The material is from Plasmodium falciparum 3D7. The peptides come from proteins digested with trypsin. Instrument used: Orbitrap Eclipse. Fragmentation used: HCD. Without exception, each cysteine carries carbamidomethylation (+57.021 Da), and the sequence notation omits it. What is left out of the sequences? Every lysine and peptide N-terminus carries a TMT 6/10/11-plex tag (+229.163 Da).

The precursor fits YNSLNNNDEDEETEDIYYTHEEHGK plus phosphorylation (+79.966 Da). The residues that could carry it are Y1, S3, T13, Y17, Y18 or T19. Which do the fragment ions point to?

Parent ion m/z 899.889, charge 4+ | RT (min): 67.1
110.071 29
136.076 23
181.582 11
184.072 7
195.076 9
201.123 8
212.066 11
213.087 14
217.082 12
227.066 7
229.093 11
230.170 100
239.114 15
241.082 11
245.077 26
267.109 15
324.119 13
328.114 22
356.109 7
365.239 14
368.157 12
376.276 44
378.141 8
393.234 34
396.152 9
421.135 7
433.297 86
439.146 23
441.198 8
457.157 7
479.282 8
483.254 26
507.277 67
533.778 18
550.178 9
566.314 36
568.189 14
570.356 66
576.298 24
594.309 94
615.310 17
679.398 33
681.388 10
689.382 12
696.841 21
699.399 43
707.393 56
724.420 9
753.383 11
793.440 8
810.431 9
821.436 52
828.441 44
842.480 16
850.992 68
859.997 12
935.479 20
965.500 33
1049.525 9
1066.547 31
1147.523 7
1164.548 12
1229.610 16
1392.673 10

ion(s): y9++ at 696.841, y10++ at 753.383 and y9 at 1392.673 | fits: T13 | does not fit: Y17. The fragment evidence, y8++ at 615.310, y9++ at 696.841 and y8 at 1229.610, agrees with T13 but not with Y18. Localization to T13 is in line with y7++ at 533.778, y9++ at 696.841 and y7 at 1066.547; localization to T19 is not. site: T13 | peptide: YNSLNNNDEDEET[+79.9663]EDIYYTHEEHGK.

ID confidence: 99%
Assignments:
H immonium	110.071
Y immonium	136.076
internal SL	201.123
internal DE-CO	217.082
internal DE-H2O	227.066
internal NN	229.093
intact tag	230.170
internal TH	239.114
internal DE	245.077
internal HE	267.109
a1	365.239
internal THE	368.157
y1	376.276
internal HEE-H2O	378.141
b1	393.234
internal HEE	396.152
y2	433.297
a2	479.282
y6++	483.254
b2	507.277
y7++	533.778
a3	566.314
y3	570.356
b3-H2O	576.298
b3	594.309
y8++	615.310
a4	679.398
y4-H2O	681.388
b4-H2O	689.382
y9++	696.841
y4	699.399
b4	707.393
y10++	753.383
a5	793.440
y5-H2O	810.431
b5	821.436
y5	828.441
b6	935.479
y6	965.500
b7	1049.525
y7	1066.547
b8-NH3	1147.523
b8	1164.548
y8	1229.610
y9	1392.673